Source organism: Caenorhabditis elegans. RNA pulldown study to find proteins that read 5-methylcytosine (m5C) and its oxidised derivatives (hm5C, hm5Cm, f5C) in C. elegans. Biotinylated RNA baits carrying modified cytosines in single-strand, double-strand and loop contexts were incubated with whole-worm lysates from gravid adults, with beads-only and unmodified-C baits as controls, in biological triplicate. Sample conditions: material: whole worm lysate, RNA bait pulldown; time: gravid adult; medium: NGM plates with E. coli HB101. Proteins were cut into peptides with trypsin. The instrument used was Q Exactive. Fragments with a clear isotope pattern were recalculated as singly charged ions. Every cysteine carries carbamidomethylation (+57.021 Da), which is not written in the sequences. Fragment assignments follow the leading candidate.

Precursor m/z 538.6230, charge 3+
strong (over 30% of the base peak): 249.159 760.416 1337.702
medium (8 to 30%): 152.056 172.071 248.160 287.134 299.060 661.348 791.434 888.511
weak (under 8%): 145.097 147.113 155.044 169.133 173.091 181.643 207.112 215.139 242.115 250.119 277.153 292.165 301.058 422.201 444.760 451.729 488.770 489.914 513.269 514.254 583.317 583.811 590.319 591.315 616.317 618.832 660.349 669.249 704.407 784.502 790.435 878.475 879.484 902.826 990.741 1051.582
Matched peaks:
147.113	y1 +K
248.160	y2 +T
661.348	y6
760.416	y7 +V
888.511	y8 +K
444.760	y8++
1051.582	y9 +Y
583.317	y10++ +N
618.832	y11++ +A
1337.702	y12 +T
277.153	b2 +YI
660.349	y12-H2O++
249.159	a2
145.097	internal TA-CO
173.091	internal TA
215.139	internal IT
287.134	internal TAN
292.165	internal YK
Peptide candidates:
#1 YITANYKVGDQLTK - very strong
Mods: none | Chemical formula: C73H116N18O23 | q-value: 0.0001 | Protein match: Histone H1.2 (hil-2, P15796) | Protein positions: 66-79 | Precursor neutral mass: 1612.847 Da | Order not shown by the fragments: Y1-I2, G9-L12